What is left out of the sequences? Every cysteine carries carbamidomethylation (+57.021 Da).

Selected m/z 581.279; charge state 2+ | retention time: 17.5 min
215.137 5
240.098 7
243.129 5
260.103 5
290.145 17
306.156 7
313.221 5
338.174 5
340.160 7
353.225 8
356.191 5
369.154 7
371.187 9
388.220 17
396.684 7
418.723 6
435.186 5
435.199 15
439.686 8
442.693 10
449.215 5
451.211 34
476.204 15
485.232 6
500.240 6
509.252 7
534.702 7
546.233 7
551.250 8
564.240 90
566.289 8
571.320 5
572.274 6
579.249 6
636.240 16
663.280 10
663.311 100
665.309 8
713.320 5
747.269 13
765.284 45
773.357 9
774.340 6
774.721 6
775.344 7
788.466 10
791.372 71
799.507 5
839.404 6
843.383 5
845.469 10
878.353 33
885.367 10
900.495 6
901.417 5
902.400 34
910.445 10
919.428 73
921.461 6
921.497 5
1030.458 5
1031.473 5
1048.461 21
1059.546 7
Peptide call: LEQQVEEMR (near certain)
PTMs: none | Chemical formula: C47H80N14O18S | Calculated monoisotopic mass: 1160.5496 Da | Intensity explained: 56% | Bonds covered: 7 of 8 | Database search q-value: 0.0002 | Order not shown by the fragments: M8-R9
Assignments: 306.156 y2 +MR, 435.199 y3 +E, 564.240 y4 +E, 663.311 y5 +V, 791.372 y6 +Q, 919.428 y7 +Q, 1048.461 y8 +E, 243.129 b2 +LE, 371.187 b3 +Q, 546.233 y4-H2O, 773.357 y6-H2O, 774.340 y6-NH3, 901.417 y7-H2O, 902.400 y7-NH3, 451.211 y7-H2O(2+), 1030.458 y8-H2O, 215.137 a2, 572.274 prec-H2O(2+), 356.191 internal-QQV, 485.232 internal-EQQV

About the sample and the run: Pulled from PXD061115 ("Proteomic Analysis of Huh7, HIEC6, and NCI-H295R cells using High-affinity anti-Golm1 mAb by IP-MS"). This sample is of Homo sapiens origin. Protease for the digest: trypsin. The mass spectrometer was Bruker Daltonics timsTOF series.